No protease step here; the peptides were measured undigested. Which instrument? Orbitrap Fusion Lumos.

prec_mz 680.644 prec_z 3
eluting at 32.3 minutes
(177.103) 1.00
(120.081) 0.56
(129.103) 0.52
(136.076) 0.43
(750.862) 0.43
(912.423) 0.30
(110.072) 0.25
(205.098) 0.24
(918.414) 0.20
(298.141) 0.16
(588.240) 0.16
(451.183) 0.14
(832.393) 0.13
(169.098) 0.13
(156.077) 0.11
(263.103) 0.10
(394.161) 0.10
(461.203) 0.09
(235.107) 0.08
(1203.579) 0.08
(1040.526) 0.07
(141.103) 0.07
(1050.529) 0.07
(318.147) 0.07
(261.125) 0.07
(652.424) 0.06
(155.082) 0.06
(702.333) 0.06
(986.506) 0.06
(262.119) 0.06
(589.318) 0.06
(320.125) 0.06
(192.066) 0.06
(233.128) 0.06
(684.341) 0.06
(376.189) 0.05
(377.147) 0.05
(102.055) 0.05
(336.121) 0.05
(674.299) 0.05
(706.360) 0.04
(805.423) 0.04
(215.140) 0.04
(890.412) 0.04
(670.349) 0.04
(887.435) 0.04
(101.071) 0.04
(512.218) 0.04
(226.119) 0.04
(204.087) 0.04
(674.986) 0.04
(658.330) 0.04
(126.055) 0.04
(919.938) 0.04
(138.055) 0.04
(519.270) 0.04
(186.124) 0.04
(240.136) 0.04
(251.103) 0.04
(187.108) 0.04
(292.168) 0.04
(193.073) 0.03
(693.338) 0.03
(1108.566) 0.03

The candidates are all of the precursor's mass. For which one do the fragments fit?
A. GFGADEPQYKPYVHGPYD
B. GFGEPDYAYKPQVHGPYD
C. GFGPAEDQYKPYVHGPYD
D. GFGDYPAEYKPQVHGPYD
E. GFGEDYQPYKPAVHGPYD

Choose D, GFGDYPAEYKPQVHGPYD. The counts of b and y ions that match are 6 for A, 9 for B, 6 for C, 13 for D and 6 for E.

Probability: 0.99
Fragment ions: {"101.07": "Q immonium", "102.06": "E immonium", "110.07": "H immonium", "120.08": "F immonium", "136.08": "Y immonium", "141.10": "int(PA-28)", "155.08": "int(GP)", "169.10": "int(PA)", "177.10": "a2", "205.10": "b2", "226.12": "int(PQ)", "233.13": "int(YP-28)", "261.13": "int(YP)", "262.12": "b3", "292.17": "int(YK)", "298.14": "int(PAE)", "318.15": "int(GPY)", "320.13": "int(FGD)", "336.12": "int(GDY)", "377.15": "b4", "394.16": "y3", "451.18": "y4", "461.20": "int(YPAE)", "519.27": "int(PQVHG)", "588.24": "y5", "702.33": "y12^2", "750.86": "y13^2", "832.39": "y14^2", "912.42": "y8", "918.41": "y16^2", "1040.53": "y9", "1203.58": "y10"}